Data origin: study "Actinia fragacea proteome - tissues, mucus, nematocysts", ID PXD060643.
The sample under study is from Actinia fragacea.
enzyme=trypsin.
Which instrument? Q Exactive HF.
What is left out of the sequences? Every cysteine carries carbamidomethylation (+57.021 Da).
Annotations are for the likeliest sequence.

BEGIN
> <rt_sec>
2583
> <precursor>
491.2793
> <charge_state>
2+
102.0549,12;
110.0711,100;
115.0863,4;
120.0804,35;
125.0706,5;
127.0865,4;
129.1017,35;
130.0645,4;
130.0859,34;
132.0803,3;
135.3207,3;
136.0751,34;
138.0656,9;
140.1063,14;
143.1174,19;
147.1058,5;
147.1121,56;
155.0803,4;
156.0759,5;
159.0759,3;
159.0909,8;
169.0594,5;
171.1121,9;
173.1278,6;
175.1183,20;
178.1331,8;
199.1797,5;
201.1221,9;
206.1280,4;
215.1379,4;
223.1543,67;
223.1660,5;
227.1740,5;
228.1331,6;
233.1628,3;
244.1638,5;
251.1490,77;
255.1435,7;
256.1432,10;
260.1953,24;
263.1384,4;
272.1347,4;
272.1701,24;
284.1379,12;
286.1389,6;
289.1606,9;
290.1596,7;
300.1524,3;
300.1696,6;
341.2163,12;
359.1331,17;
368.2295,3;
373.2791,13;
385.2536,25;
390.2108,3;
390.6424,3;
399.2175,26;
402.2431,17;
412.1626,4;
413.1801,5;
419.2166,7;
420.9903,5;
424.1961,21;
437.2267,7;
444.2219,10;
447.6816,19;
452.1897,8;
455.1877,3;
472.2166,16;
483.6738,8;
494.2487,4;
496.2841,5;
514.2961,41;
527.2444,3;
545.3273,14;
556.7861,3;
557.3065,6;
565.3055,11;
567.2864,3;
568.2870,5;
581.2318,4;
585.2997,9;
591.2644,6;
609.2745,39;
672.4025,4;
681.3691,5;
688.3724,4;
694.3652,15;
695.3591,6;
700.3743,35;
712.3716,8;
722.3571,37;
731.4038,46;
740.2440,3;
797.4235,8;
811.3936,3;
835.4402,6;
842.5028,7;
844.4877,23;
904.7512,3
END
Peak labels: y1 +K = 147.1121, y2 +L = 260.1953, y3 +I = 373.2791, y5 +GD = 545.3273, y6 +W = 731.4038, y7 +L = 844.4877, b2 +HL = 251.1490, b3 +W = 437.2267, b4 +G = 494.2487, b5 +D = 609.2745, b6 +I = 722.3571, b7 +L = 835.4402, y1-18 = 129.1017, y1-17 = 130.0859, b3-18 = 419.2166, b5-18 = 591.2644, a2 = 223.1543, a6 = 694.3652, int(IL-28) = 199.1797, int(IL) = 227.1740, int(GDI) = 286.1389, int(LW) = 300.1696, int(WGD) = 359.1331, int(LWGD) = 472.2166, imm. H = 110.0711, imm. W = 159.0909
Top hit: HLWGDILK - 0.99
PTMs: none
Molecular formula: C47H72N12O11
Mass error: -0.3 ppm
Intensity explained: 50%
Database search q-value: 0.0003
From protein: phosphoethanolamine N-methyltransferase (LOC116291760, A0A6P8HIY7)